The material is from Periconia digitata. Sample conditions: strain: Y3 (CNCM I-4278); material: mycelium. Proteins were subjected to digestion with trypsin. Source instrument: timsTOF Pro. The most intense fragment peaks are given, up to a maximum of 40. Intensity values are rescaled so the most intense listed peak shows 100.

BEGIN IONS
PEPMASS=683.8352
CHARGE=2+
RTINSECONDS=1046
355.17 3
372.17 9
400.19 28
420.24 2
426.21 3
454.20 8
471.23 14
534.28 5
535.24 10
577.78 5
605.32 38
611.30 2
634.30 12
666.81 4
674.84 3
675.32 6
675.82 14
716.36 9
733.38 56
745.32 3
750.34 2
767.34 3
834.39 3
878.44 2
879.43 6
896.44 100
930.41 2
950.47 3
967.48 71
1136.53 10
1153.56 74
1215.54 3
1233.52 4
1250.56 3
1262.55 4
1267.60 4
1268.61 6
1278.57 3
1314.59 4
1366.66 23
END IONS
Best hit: VNWAYQANTTAK (confident, 99%)
Formula: C61H91N17O19 | Calculated monoisotopic mass: 1365.6677 Da | Cleavages seen: 8 of 11 | Source protein: RRM domain-containing protein (PDIGIT_LOCUS5729, A0A9W4UC89) | Residues: 159-170 | Organism: Periconia digitata | Measured neutral mass: 1365.656 Da | Order not fixed by the main ion series: T9-K12
Identified fragments:
ion	m/z
y(8)	896.44
y(10)	1153.56
y(9)	967.48
y(7)	733.38
y(6)	605.32
b(3)	400.19
p	1366.66
b(4)	471.23
b(5)	634.30
y(10)-NH3	1136.53
y(7)-NH3	716.36
b(4)-NH3	454.20
y(8)-NH3	879.43
p-NH3 2+	675.32
y(5)	534.28
y(11)	1267.60
y(11)-NH3	1250.56
p-H2O 2+	674.84
b(6)-NH3	745.32
y(9)-NH3	950.47
y(4)	420.24
b(8)-NH3	930.41
y(8)-H2O	878.44